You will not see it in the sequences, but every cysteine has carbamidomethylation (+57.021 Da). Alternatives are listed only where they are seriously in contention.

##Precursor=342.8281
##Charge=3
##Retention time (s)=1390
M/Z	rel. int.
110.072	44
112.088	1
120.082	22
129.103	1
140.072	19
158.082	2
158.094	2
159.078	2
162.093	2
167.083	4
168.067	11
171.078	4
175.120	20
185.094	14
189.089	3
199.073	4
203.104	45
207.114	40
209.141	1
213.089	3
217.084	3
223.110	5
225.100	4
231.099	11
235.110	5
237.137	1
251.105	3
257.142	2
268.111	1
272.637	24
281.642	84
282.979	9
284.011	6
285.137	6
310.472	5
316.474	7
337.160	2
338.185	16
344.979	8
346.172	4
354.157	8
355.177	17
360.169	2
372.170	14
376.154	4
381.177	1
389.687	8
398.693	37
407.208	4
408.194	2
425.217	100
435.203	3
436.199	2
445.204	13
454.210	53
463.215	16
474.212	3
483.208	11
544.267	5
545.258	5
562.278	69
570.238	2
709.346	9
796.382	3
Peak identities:
y1 +R	175.120
y2 +Y	338.185
y3 +S	425.217
y4 +H	562.278
y4(2+)	281.642
y5 +F	709.346
y5(2+)	355.177
y6 +S	796.382
y6(2+)	398.693
y7(2+) +E	463.215
b2 +TE	231.099
y1-17	158.094
y3-18	407.208
y3-17	408.194
y4-18	544.267
y4-18(2+)	272.637
y5-18(2+)	346.172
y6-18(2+)	389.687
y7-18(2+)	454.210
b2-18	213.089
a2	203.104
ES-28 internal	189.089
ES-18 internal	199.073
SF-28 internal	207.114
ES internal	217.084
SY-28 internal	223.110
HS internal	225.100
SF internal	235.110
SY internal	251.105
FH-28 internal	257.142
FH internal	285.137
SFH-18 internal	354.157
SFH internal	372.170
imm. H	110.072
imm. R-17	112.088
imm. F	120.082
Possible peptides:
1. TESFHSYR: very strong
Error: +5.7 ppm; Matched intensity: 83%; Bond coverage: 7 of 7; Protein match: BTB/POZ domain-containing protein KCTD3 (KCTD3, Q9Y597); Protein positions: 662-669; Organism: Homo sapiens; Observed mass: 1025.462 Da; Order not shown by the fragments: none

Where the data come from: The origin of the sample is Homo sapiens. The protein sample was treated with trypsin for digestion. Fragmentation technique: HCD.